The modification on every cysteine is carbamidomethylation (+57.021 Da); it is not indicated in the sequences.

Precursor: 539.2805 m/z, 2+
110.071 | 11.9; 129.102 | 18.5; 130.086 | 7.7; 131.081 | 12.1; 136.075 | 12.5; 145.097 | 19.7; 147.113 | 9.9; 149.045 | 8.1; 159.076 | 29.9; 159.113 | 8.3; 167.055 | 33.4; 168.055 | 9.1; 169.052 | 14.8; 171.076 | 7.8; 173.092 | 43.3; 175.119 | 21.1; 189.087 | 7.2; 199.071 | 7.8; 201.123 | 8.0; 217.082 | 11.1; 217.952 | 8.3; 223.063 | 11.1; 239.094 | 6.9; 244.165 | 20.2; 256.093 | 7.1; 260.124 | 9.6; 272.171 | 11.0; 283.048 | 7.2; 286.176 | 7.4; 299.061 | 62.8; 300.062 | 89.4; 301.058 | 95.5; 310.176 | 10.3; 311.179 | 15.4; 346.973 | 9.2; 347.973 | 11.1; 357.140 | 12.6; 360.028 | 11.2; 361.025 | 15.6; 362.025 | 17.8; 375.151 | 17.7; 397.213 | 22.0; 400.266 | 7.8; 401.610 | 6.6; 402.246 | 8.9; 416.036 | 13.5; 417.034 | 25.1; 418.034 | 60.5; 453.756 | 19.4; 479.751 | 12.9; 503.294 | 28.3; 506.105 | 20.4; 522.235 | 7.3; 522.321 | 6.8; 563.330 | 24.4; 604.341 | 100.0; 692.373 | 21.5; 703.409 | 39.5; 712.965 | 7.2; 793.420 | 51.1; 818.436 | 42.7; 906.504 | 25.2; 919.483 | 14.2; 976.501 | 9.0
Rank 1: TGTDVTTNLR
Confidence: 0.99
Matched intensity: 27%; Cleavages seen: 8 of 9; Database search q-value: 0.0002; Protein: non-chaperonin molecular chaperone ATPase (A0A0F7SXV6); Taxon: Phaffia rhodozyma; Neutral mass: 1076.546 Da; Residues the ladder does not order: N8-L9
What each peak is:
- 131.081: a2
- 159.076: b2
- 175.119: y1
- 260.124: b3
- 357.140: b4-H2O
- 375.151: b4
- 402.246: y3
- 479.751: y9-H2O^2
- 503.294: y4
- 604.341: y5
- 703.409: y6
- 818.436: y7
- 919.483: y8
- 976.501: y9

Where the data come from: Source species: Phaffia rhodozyma. Sample details: strain: CBS 6938; material: cells; time: 12 h culture; extract: K-ε-GG ubiquitin remnant peptide enrichment. Protease for the digest: trypsin. Tandem mass spectra were obtained on Q Exactive HF-X by means of HCD fragmentation.